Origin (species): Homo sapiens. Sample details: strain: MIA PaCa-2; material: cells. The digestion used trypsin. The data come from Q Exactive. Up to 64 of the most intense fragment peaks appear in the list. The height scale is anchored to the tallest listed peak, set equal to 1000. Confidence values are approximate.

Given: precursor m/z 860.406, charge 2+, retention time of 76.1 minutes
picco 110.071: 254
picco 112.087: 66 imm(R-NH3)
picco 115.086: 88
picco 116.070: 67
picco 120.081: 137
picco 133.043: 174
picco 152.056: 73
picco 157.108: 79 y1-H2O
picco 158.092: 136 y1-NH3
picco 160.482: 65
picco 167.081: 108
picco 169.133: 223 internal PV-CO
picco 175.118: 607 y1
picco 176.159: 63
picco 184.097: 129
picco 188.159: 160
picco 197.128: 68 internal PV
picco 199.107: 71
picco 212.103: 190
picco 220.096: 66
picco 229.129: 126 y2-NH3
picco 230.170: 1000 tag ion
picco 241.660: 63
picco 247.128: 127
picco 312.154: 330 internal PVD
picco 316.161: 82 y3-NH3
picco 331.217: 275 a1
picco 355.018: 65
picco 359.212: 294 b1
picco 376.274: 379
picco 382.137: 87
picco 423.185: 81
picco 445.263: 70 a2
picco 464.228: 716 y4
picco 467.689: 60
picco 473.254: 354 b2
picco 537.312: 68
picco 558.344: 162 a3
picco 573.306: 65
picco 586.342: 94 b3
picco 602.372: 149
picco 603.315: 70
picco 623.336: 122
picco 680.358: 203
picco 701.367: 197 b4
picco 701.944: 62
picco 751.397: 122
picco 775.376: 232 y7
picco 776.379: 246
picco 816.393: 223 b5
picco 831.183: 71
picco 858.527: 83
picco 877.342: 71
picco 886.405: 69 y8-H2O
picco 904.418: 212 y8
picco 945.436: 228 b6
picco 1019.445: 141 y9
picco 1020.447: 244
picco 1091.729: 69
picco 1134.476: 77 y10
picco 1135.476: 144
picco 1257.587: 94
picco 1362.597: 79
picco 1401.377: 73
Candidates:
1) (+229.16)-ENIN(+0.98)DEPVDMSAR [0.99]
Mods: a TMT 6/10/11-plex tag on the N-terminus and deamidation on N4 | Molecular formula: C67[13C]4H115N18[15N]O28S | Explained intensity: 57% | Backbone bonds with an ion: 8 of 12 | Protein: Transcriptional repressor p66-beta (GATAD2B, Q8WXI9) | Location: 98-110 | Protein's organism: Homo sapiens | Precursor neutral mass: 1718.797 Da | Order not fixed by the main ion series: P7-D9, M10-A12